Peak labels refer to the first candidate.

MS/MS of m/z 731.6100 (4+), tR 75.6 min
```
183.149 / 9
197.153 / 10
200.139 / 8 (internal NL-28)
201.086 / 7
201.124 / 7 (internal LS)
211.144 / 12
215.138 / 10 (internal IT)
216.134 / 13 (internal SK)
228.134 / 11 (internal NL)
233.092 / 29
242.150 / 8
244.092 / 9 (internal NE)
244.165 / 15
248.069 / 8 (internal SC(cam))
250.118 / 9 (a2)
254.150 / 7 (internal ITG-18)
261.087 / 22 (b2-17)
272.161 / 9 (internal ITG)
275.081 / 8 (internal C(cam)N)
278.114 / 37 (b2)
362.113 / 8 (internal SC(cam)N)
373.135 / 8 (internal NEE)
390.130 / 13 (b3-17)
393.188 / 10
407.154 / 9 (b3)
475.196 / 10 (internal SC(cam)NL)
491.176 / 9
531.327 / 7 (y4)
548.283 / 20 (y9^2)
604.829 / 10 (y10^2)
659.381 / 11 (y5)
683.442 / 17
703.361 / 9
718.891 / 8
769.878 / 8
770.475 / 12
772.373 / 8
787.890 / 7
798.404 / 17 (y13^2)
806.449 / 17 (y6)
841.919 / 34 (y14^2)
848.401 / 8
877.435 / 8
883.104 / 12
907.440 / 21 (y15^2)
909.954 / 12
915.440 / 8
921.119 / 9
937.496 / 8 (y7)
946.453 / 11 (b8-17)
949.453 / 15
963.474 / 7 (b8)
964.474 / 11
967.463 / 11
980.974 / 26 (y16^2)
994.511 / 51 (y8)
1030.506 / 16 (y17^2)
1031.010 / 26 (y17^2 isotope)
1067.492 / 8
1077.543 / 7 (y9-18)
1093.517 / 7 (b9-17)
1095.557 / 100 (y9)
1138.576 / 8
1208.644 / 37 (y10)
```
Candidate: YNEELSKVFMSC(cam)NLITGMFQRLDK, 0.99
Formula: C128H203N33O39S3 | Theoretical neutral mass: 2922.4078 Da | Error: +1.1 ppm | Intensity explained: 69% | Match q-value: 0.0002 | Species: Drosophila melanogaster | Precursor neutral mass: 2922.411 Da

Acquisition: Taxonomy: Drosophila melanogaster. Protein cleavage by trypsin. Run on Orbitrap Eclipse, fragmented with HCD.